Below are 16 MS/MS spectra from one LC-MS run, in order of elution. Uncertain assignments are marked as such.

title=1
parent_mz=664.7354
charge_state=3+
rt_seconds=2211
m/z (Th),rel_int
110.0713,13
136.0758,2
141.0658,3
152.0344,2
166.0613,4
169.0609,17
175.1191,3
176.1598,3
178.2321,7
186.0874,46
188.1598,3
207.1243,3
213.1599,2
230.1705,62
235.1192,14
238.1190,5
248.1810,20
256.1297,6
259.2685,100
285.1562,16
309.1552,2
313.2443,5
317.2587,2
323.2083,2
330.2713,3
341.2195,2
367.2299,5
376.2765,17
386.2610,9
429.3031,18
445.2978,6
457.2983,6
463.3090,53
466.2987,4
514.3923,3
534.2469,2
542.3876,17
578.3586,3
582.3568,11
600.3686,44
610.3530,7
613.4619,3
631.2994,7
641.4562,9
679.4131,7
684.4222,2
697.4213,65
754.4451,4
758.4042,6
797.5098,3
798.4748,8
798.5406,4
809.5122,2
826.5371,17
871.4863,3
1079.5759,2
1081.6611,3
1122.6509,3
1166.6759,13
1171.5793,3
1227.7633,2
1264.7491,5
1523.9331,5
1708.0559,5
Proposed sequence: GQVLAK[TMT6plex]PGTITPHSK[TMT6plex]
Probability: 99%
Ions assigned: 697.4213: y4 | 230.1705: tag ion | 463.3090: y2 | 186.0874: b2 | 600.3686: y3 | 429.3031: int(AK[TMT6plex]) | 826.5371: b6 | 376.2765: y1 | 169.0609: b2-NH3 | 542.3876: int(LAK[TMT6plex]) | 285.1562: b3 | 235.1192: int(PH) | 1166.6759: y9 | 110.0713: immonium H | 582.3568: y3-H2O | 641.4562: int(VLAK[TMT6plex]) | 798.4748: y5 | 679.4131: y4-H2O | 445.2978: y2-H2O | 256.1297: int(PGT) | 1708.0559: y12 | 1523.9331: y10 | 238.1190: int(PGT-H2O) | 798.5406: a6 | 207.1243: int(PH-CO) | 1081.6611: b9 | 213.1599: int(VL) | 809.5122: b6-NH3 | 341.2195: int(QVL)

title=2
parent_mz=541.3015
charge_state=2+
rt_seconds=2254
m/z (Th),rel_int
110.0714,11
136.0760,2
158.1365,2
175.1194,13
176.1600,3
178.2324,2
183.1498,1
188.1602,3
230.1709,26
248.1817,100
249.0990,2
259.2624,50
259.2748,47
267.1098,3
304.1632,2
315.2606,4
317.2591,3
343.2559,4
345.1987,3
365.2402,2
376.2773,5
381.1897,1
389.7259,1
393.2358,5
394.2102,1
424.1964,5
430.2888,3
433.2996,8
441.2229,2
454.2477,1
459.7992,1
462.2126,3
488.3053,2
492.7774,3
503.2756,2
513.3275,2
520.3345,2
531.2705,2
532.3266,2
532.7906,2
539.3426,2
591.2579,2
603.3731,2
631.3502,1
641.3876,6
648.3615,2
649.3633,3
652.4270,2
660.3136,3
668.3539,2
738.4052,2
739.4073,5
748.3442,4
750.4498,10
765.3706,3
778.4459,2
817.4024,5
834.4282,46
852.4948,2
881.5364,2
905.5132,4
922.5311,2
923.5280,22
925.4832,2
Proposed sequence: [TMT6plex]-PSVQHER
Probability: 50%
Other contenders: none of these 50%
Ions assigned: 230.1709: tag ion | 175.1194: y1 | 110.0714: immonium H | 750.4498: a5 | 641.3876: b4 | 424.1964: y3-NH3 | 668.3539: y5 | 304.1632: y2 | 441.2229: y3 | 513.3275: b3 | 778.4459: b5 | 532.7906: prec-NH3++ | 389.7259: b5++ | 454.2477: b6++

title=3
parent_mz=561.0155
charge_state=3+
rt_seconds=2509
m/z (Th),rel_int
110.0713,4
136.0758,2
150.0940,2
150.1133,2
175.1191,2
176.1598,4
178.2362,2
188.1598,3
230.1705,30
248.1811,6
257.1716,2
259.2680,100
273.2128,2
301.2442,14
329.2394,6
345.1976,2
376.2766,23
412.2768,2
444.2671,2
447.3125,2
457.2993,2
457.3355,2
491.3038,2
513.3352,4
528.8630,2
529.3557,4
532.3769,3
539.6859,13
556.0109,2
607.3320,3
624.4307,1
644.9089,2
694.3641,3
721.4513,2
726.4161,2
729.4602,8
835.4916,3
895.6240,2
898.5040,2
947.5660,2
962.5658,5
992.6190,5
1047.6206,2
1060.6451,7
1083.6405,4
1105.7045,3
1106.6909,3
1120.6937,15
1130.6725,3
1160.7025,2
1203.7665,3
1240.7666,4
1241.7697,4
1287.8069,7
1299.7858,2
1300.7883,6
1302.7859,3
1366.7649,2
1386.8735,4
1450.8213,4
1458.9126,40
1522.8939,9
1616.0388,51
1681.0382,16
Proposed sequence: [TMT6plex]-VM[Oxidation]VISGK[TMT6plex]DK[TMT6plex] via the M+1 peak
Probability: 70%
Other contenders: none of these 30%
Ions assigned: 230.1705: tag ion | 376.2766: y1 | 301.2442: a1 | 1287.8069: y8-CH4SO | 329.2394: b1 | 992.6190: y5 | 1241.7697: b8-CH4SO isotope | 1240.7666: b8-CH4SO | 1105.7045: y6 | 412.2768: b2-CH4SO | 491.3038: y2 | 624.4307: b4-CH4SO

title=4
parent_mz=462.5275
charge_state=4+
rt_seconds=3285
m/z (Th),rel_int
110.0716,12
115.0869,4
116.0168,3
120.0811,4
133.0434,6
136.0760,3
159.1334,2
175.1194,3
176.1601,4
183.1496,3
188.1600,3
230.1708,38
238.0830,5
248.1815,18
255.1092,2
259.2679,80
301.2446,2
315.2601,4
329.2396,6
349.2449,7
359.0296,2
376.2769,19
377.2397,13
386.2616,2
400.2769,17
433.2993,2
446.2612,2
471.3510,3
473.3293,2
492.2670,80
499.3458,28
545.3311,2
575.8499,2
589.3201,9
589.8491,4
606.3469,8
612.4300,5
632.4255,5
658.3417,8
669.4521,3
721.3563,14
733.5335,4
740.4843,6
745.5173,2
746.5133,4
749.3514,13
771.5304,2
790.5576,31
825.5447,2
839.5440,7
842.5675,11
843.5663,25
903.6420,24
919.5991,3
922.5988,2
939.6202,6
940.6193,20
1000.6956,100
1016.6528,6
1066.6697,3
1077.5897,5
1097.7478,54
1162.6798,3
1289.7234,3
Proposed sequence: [TMT6plex]-FDPC[Carbamidomethyl]PPIGK[TMT6plex]K[TMT6plex] via the M+1 peak
Probability: 99%
Ions assigned: 1000.6956: y5 | 492.2670: b2 | 1097.7478: y6 | 230.1708: tag ion | 790.5576: y3 | 903.6420: y4 | 376.2769: y1 | 721.3563: a4 | 377.2397: b1 | 749.3514: b4 | 589.3201: b3 | 349.2449: a1 | 133.0434: immonium C(cam) | 733.5335: y2 | 120.0811: immonium F

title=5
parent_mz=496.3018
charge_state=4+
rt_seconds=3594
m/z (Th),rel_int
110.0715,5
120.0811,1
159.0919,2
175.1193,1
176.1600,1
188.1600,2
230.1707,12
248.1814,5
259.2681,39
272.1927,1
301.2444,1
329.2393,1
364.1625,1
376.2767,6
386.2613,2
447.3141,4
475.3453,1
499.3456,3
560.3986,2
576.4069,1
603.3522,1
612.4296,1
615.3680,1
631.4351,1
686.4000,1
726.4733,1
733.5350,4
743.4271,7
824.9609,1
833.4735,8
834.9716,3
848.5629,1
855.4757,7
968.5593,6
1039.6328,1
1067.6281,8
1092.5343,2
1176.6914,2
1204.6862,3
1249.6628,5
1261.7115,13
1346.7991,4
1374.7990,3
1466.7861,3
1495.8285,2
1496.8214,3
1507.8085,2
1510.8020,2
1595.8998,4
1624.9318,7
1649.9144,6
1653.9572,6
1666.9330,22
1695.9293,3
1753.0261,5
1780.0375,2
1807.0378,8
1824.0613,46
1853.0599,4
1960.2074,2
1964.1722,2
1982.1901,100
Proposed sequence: [TMT6plex]-VGLLNVGTEDK[TMT6plex]K[TMT6plex] + a sodium ion in place of a proton (+21.982 Da) (site open)
Probability: 40%
Other contenders: none of these 60%
Ions assigned: 1982.1901: prec | 230.1707: tag ion | 1653.9572: y11 | 376.2767: y1 | 1249.6628: b10 | 733.5350: y2 | 499.3456: b3 | 386.2613: b2 | 726.4733: b5 | 612.4296: b4 | 329.2393: b1 | 848.5629: y3 | 301.2444: a1

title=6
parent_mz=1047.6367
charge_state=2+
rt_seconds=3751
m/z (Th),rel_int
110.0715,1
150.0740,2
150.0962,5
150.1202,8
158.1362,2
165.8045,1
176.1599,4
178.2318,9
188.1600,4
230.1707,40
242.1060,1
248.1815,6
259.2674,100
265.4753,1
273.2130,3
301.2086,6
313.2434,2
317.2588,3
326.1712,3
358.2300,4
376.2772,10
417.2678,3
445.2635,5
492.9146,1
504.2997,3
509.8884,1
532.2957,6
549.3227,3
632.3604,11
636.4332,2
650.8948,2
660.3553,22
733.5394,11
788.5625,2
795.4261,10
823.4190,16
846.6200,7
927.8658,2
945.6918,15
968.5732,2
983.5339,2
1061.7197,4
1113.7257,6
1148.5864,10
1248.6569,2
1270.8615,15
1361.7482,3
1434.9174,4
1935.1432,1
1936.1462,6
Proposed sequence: [TMT6plex]-AGSSQYPIDVLK[TMT6plex]K[TMT6plex] via the M+1 peak
Probability: 99%
Ions assigned: 230.1707: tag ion | 660.3553: b5 | 823.4190: b6 | 945.6918: y4 | 1270.8615: y7 | 733.5394: y2 | 632.3604: a5 | 1148.5864: b9 | 795.4261: a6 | 376.2772: y1 | 846.6200: y3 | 532.2957: b4 | 301.2086: b1 | 445.2635: b3 | 358.2300: b2 | 504.2997: a4 | 273.2130: a1 | 417.2678: a3 | 326.1712: int(PID)

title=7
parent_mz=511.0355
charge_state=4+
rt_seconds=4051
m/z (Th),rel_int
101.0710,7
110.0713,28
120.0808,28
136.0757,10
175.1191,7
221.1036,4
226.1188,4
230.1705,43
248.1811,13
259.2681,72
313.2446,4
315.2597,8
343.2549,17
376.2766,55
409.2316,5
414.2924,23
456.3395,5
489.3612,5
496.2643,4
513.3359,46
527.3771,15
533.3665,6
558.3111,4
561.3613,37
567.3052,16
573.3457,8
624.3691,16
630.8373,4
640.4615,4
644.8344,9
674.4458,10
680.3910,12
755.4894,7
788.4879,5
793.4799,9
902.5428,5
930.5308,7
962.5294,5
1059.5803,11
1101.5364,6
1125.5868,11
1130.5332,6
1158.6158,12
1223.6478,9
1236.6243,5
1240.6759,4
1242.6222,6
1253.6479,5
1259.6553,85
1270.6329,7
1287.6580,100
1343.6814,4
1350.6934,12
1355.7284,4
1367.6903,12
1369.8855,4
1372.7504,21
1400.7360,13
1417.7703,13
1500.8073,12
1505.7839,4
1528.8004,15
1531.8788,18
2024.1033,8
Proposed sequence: [TMT6plex]-LAFINQYGEIQHK[TMT6plex] with a sodium ion in place of a proton (+21.982 Da); the site is not settled
Probability: 90%
Ions assigned: 1287.6580: b9 | 1259.6553: a9 | 376.2766: y1 | 513.3359: y2 | 230.1705: tag ion | 561.3613: b3 | 120.0808: immonium F | 110.0713: immonium H | 414.2924: b2 | 1372.7504: a10 | 343.2549: b1 | 624.3691: y3-NH3 | 1528.8004: b11 | 1400.7360: b10 | 1500.8073: a11 | 1367.6903: y9 | 1125.5868: y7 | 136.0757: immonium Y | 674.4458: b4 | 315.2597: a1 | 101.0710: immonium Q | 1270.6329: b9-NH3 | 533.3665: a3 | 1236.6243: y8-NH3 | 962.5294: y6 | 788.4879: b5 | 1253.6479: y8

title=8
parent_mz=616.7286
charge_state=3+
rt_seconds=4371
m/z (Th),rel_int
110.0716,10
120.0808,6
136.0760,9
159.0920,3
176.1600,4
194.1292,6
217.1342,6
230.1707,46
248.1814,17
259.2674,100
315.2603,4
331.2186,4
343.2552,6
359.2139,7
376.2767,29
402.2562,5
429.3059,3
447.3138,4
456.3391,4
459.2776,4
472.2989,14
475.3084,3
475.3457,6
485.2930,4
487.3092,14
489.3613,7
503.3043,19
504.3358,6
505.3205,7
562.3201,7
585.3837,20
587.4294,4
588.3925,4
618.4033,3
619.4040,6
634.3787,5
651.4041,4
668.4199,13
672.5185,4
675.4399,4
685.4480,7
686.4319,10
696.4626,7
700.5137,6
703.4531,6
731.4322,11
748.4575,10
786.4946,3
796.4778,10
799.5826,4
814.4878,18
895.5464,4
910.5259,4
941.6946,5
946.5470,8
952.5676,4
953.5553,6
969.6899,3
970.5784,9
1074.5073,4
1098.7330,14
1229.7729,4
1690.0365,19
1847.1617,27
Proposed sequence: [TMT6plex]-K[TMT6plex]LVGLEMIEK[TMT6plex] via the M+1 peak
Probability: 99%
Ions assigned: 230.1707: tag ion | 376.2767: y1 | 1847.1617: prec | 1098.7330: b6 | 487.3092: y2-H2O | 731.4322: y4-H2O | 505.3205: y2 | 619.4040: y3 isotope | 700.5137: b2 | 941.6946: a5 | 587.4294: b1 | 1229.7729: b7 | 672.5185: a2 | 799.5826: b3 | 618.4033: y3 | 969.6899: b5

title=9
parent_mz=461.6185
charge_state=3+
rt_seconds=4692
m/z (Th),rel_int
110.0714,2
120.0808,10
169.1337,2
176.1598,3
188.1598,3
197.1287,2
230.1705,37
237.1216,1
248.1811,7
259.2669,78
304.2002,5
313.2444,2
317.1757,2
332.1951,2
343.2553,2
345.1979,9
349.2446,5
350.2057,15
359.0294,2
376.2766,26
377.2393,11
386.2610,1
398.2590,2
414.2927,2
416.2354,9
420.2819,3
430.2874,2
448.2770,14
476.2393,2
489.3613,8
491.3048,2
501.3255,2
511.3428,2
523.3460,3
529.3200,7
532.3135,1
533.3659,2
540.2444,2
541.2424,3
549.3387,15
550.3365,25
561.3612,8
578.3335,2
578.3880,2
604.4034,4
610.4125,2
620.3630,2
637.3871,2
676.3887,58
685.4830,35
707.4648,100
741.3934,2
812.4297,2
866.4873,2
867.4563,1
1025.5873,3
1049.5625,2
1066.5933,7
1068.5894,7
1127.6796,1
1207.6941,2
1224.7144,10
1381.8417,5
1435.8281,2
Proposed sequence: no peptide assigned

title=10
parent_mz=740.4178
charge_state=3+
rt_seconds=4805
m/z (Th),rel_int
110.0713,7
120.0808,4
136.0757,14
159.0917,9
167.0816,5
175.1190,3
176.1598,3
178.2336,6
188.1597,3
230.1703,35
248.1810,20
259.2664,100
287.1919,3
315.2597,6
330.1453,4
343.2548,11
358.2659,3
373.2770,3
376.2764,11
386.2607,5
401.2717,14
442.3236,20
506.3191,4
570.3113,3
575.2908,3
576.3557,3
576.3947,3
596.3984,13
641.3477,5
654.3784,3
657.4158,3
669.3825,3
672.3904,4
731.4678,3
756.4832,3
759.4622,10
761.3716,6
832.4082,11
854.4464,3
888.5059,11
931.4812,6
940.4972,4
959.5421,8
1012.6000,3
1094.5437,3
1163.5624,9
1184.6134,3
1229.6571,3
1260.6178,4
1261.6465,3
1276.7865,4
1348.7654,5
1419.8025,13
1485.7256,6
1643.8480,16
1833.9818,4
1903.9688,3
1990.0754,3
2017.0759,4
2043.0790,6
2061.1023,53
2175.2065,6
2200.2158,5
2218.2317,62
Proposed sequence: [TMT6plex]-GVLSAVAYGATSTVDVTK[TMT6plex], carrying a sodium ion in place of a proton (+21.982 Da) at an undetermined site
Probability: 25%
Other contenders: none of these 75%
Ions assigned: 230.1703: tag ion | 1643.8480: b15 | 136.0757: immonium Y | 376.2764: y1 | 386.2607: b2 | 1833.9818: y16 | 1229.6571: y10 | 358.2659: a2 | 576.3947: y3 | 756.4832: b6 | 287.1919: b1 | 657.4158: b5

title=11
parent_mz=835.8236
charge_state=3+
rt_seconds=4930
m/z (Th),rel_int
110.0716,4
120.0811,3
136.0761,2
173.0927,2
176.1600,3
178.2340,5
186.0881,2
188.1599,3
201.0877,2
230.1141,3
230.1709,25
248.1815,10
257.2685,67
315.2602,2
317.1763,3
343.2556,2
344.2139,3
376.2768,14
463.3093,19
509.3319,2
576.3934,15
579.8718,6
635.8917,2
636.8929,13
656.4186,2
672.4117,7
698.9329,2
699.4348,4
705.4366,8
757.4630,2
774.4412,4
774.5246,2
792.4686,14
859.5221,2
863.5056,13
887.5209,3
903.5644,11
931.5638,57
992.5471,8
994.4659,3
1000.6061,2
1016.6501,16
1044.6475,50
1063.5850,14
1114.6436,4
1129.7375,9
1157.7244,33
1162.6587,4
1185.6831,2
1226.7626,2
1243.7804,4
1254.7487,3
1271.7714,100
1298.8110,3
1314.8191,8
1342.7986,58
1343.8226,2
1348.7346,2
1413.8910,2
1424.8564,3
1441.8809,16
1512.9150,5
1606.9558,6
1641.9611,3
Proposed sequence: [TMT6plex]-NK[TMT6plex]TELINAVAEASELSK[TMT6plex] via the M+1 peak
Probability: 99%
Ions assigned: 1271.7714: b7 | 931.5638: b4 | 1044.6475: b5 | 1157.7244: b6 | 230.1709: tag ion | 463.3093: y2 | 1016.6501: a5 | 1441.8809: b9 | 576.3934: y3 | 376.2768: y1 | 792.4686: y5 | 1063.5850: y8 | 863.5056: y6 | 903.5644: a4 | 1129.7375: a6 | 992.5471: y7 | 705.4366: y4 | 1512.9150: b10 | 1162.6587: y9 | 1243.7804: a7 | 1424.8564: b9-NH3 | 1641.9611: b11 | 1254.7487: b7-NH3 | 344.2139: b1 | 1413.8910: a9 | 774.5246: a3 | 201.0877: int(AE) | 173.0927: int(AE-CO) | 186.0881: int(NA)

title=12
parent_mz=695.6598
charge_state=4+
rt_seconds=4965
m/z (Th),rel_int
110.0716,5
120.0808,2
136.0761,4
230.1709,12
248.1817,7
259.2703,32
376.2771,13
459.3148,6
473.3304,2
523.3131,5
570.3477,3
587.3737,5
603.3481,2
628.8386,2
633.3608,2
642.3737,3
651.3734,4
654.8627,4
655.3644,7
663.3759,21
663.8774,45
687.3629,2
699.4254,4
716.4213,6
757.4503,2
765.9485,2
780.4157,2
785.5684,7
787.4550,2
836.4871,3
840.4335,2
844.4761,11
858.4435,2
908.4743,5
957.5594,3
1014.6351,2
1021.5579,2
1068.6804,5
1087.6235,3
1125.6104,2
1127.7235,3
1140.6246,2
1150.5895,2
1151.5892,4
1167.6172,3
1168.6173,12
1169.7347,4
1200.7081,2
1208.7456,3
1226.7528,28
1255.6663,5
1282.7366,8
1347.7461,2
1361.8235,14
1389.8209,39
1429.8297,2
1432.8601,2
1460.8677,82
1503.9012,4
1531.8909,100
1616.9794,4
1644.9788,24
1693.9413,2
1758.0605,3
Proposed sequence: [TMT6plex]-VK[TMT6plex]VPGETGYAALLLGAEQM[Oxidation]K[TMT6plex] via the M+1 peak
Probability: 99%
Ions assigned: 1531.8909: b11 | 1460.8677: b10 | 1389.8209: b9 | 1226.7528: b8 | 1644.9788: b12 | 1361.8235: a9 | 376.2771: y1 | 230.1709: tag ion | 844.4761: y6-CH4SO | 785.5684: b3 | 716.4213: y4-CH4SO | 459.3148: y2-CH4SO | 523.3131: y2 | 908.4743: y6 | 587.3737: y3-CH4SO | 1068.6804: b6 | 136.0761: immonium Y | 651.3734: y3 | 1169.7347: b7 | 1503.9012: a11 | 1616.9794: a12 | 1208.7456: b8-H2O | 957.5594: y7-CH4SO | 1758.0605: b13 | 1432.8601: a10 | 787.4550: y5-CH4SO | 780.4157: y4 | 1021.5579: y7 | 633.3608: y3-H2O | 757.4503: b11-H2O++

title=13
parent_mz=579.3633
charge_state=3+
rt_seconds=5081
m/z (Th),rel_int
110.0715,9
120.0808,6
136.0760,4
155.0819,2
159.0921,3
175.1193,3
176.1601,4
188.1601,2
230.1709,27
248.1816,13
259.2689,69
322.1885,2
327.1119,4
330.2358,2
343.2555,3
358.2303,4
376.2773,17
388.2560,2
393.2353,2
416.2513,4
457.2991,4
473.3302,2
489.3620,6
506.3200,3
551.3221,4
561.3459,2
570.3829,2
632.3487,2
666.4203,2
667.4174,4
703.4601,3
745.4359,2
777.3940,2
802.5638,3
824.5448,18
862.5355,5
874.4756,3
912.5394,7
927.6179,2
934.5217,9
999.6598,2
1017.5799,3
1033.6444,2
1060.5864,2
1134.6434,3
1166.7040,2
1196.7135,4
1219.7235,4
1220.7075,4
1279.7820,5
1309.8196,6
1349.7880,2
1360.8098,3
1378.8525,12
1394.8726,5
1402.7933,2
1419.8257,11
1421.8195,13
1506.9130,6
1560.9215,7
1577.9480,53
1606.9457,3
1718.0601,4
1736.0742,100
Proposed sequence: [TMT6plex]-QVIVQDISLLK[TMT6plex], carrying a sodium ion in place of a proton (+21.982 Da) at an undetermined site
Probability: 40%
Other contenders: none of these 60%
Ions assigned: 1736.0742: prec | 230.1709: tag ion | 376.2773: y1 | 1378.8525: y10 | 934.5217: b6 | 489.3620: y2 | 1279.7820: y9 | 358.2303: b1 | 457.2991: b2 | 802.5638: y5 | 1134.6434: b8 | 1360.8098: b10 | 570.3829: b3 | 1166.7040: y8 | 330.2358: a1

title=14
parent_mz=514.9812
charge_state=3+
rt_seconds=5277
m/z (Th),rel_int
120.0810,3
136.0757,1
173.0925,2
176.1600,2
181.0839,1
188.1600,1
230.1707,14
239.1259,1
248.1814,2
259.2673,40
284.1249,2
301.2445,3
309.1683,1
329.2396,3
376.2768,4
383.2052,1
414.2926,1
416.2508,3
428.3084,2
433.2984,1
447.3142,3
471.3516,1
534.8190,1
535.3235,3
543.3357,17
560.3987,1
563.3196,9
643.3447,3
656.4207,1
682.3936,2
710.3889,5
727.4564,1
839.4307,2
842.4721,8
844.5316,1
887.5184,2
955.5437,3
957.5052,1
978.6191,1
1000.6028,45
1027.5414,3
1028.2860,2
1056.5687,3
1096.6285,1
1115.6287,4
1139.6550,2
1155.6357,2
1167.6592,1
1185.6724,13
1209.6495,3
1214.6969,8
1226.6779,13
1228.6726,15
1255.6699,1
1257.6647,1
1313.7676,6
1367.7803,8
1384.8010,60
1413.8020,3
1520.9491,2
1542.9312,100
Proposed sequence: none found

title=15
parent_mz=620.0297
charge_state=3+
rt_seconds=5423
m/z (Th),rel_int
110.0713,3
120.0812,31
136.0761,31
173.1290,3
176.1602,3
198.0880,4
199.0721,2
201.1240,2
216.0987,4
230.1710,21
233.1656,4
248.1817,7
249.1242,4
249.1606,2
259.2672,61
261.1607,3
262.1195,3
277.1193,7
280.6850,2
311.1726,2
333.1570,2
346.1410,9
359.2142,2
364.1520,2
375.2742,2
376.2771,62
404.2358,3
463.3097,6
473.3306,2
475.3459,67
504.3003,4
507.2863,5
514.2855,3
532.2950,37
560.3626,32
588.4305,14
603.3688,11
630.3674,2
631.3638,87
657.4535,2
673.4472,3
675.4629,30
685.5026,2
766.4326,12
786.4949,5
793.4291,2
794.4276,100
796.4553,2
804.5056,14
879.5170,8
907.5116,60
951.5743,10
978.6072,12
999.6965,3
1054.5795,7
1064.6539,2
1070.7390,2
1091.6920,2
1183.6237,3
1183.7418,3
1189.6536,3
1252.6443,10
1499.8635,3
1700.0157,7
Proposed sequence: [TMT6plex]-SSQVYLFESLVK[TMT6plex]
Probability: 99%
Ions assigned: 794.4276: b5 | 631.3638: b4 | 475.3459: y2 | 376.2771: y1 | 907.5116: b6 | 532.2950: b3 | 136.0761: immonium Y | 120.0812: immonium F | 675.4629: y4 | 230.1710: tag ion | 804.5056: y5 | 588.4305: y3 | 766.4326: a5 | 603.3688: a4 | 951.5743: y6 | 1252.6443: b9-H2O | 346.1410: int(FES-H2O) | 879.5170: a6 | 277.1193: int(FE) | 1054.5795: b7 | 786.4949: y5-H2O | 216.0987: int(SQ) | 233.1656: int(LF-CO) | 249.1242: int(FE-CO) | 198.0880: int(SQ-H2O) | 504.3003: a3 | 173.1290: int(SL-CO) | 404.2358: b2 | 261.1607: int(LF) | 514.2855: b3-H2O | 1183.6237: b8 | 657.4535: y4-H2O | 364.1520: int(FES) | 1064.6539: y7 | 201.1240: int(SL)

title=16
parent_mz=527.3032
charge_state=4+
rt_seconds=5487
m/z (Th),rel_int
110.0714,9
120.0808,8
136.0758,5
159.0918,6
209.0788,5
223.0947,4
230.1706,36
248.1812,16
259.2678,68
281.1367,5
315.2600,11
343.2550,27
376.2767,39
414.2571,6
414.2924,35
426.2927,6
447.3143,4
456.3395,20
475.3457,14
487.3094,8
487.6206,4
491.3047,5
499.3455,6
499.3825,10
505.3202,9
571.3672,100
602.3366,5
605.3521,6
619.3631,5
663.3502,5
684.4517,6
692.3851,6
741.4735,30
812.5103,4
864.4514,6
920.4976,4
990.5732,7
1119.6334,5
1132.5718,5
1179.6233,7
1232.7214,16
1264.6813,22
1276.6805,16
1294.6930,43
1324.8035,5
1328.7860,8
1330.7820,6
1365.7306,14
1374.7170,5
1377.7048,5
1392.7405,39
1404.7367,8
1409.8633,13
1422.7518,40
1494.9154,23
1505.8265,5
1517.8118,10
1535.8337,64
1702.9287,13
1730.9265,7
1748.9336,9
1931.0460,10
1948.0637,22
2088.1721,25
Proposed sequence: no peptide assigned

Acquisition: Material from Bacillus subtilis PY79 was analysed. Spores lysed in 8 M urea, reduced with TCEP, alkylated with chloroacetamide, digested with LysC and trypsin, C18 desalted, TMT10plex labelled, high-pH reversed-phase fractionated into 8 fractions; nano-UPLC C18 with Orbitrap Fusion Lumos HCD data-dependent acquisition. Protease for the digest: trypsin.